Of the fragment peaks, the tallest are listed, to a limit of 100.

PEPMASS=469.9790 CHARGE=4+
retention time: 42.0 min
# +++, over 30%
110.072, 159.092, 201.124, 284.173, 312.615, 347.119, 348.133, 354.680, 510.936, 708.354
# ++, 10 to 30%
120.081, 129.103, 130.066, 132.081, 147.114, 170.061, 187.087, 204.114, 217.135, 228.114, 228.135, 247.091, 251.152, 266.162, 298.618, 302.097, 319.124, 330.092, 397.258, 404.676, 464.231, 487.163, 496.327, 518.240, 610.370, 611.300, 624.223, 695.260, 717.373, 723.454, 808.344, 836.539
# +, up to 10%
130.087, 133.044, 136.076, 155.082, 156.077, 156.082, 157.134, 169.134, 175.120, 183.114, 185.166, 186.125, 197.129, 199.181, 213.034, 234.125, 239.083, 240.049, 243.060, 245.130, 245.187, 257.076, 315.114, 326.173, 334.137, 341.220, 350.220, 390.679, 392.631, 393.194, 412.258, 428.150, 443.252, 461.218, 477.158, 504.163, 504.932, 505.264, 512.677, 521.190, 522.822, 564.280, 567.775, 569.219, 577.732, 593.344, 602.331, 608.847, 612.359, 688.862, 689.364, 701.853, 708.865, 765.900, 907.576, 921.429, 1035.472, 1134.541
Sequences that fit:
1. WC(cam)PGC(cam)GDHAILNVLHK: 0.99
Modifications: carbamidomethylation on C2 and carbamidomethylation on C5
Formula: C82H125N25O22S2
Precursor error: -0.2 ppm
Intensity explained: 42%
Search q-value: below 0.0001
Peak identities: imm(H) = 110.072, y(1)-H2O = 129.103, y(1)-NH3 = 130.087, imm(C(cam)) = 133.044, y(1) = 147.114, imm(W) = 159.092, y(2)-H2O = 266.162, y(2) = 284.173, internal C(cam)PG = 315.114, a(2) = 319.124, internal ILN = 341.220, b(2) = 347.119, internal VLH = 350.220, y(3) = 397.258, internal AILN = 412.258, internal PGC(cam)GD = 487.163, y(4) = 496.327, y(14) 3+ = 510.936, b(9) 2+ = 521.190, y(9) 2+ = 522.822, y(15) 3+ = 564.280, b(10) 2+ = 577.732, y(5)-NH3 = 593.344, y(11) 2+ = 608.847, y(5) = 610.370, internal PGC(cam)GDH = 624.223, y(12) 2+ = 688.862, y(12) 2+ isotope = 689.364, y(13)-NH3 2+ = 708.865, y(13) 2+ = 717.373, y(6) = 723.454, y(14) 2+ = 765.900, y(7) = 836.539, y(8) = 907.576

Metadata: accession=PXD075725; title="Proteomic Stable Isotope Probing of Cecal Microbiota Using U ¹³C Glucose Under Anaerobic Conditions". Proteomic stable isotope probing was used to identify active members of mouse cecal microbiota that assimilate carbon from glucose. Cecal microbiota were incubated anaerobically in deoxygenated M9 medium with 100% U-13C glucose, and proteins were analysed by metaproteomics to measure 13C incorporation. Sample details: organism: mouse cecal microbiota; treatment: 100% U-13C glucose labelling; medium: deoxygenated M9 medium with 0.3 g/L sodium thioglycolate; setting: anaerobic incubation. Proteolytic enzyme: trypsin. Tandem mass spectra were obtained on Orbitrap Fusion Lumos by means of HCD fragmentation.